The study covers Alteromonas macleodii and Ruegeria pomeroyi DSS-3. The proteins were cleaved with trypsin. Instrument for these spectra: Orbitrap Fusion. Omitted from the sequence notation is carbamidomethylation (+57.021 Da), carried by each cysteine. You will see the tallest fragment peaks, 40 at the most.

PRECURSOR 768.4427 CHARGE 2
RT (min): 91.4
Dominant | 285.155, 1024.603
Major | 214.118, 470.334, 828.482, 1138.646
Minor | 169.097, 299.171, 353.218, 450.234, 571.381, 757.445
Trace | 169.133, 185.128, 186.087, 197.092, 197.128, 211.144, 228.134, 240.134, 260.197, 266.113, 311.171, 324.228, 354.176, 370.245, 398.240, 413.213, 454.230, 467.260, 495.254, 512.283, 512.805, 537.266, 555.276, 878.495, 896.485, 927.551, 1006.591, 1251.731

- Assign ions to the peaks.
  260.197 = y2 +LK | 470.334 = y4 +PL | 571.381 = y5 +T | 757.445 = y7 +GE | 828.482 = y8 +A | 927.551 = y9 +V | 1024.603 = y10 +P | 512.805 = y10²⁺ | 1138.646 = y11 +N | 1251.731 = y12 +L | 214.118 = b2 +VN | 285.155 = b3 +A | 398.240 = b4 +L | 512.283 = b5 +N | 1006.591 = y10-H2O | 197.092 = b2-NH3 | 495.254 = b5-NH3 | 370.245 = a4 | 169.133 = int. PV-CO | 185.128 = int. AL | 186.087 = int. NA | 197.128 = int. PV | 211.144 = int. PL | 228.134 = int. LN | 299.171 = int. NAL | 311.171 = int. NPV | 324.228 = int. PLL | 413.213 = int. NALN | 454.230 = int. PVAGE | 555.276 = int. PVAGET

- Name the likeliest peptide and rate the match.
    VNALNPVAGETPLLK, probability 99%

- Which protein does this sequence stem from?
  Oxidoreductase, short chain dehydrogenase/reductase family (SPO0128, Q5LWS2, Ruegeria pomeroyi), residues 180 to 194.

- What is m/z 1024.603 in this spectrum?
  The ion at m/z 1024.603 is y10, corresponding to the last 10 residues (PVAGETPLLK), charge 1+.